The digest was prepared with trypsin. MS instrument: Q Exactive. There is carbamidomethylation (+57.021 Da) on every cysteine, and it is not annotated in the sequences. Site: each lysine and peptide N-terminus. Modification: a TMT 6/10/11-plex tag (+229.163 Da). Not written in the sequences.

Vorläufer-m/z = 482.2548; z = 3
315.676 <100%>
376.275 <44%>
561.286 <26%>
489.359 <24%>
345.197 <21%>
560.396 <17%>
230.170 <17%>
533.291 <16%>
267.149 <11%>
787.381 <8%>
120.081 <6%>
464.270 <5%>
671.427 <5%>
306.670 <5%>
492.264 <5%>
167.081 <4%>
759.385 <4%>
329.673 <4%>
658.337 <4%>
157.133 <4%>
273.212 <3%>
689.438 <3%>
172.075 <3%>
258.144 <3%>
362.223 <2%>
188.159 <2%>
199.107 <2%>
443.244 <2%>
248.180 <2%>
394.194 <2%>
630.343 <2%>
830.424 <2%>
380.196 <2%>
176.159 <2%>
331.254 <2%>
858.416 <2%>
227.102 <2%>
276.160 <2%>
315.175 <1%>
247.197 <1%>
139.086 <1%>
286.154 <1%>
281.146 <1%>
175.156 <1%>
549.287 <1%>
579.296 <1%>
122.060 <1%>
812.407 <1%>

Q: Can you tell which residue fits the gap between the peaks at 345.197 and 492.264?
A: Delta = 147.067; match: phenylalanine (F) (residue mass 147.068).

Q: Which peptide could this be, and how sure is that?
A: DFS[Phospho]PEALK, 0.99

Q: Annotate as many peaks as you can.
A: [(376.275, "y1"), (489.359, "y2"), (560.396, "y3"), (689.438, "y4"), (345.197, "b1"), (492.264, "b2"), (671.427, "y4-18"), (561.286, "b3-98"), (658.337, "b4-98"), (787.381, "b5-98"), (858.416, "b6-98"), (464.270, "a2"), (199.107, "int. PE-28"), (227.102, "int. PE"), (120.081, "imm. F"), (230.170, "intact tag")]

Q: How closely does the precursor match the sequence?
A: That is an error of +0.6 ppm, since the calculated m/z is 482.2545.

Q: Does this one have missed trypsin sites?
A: None were missed.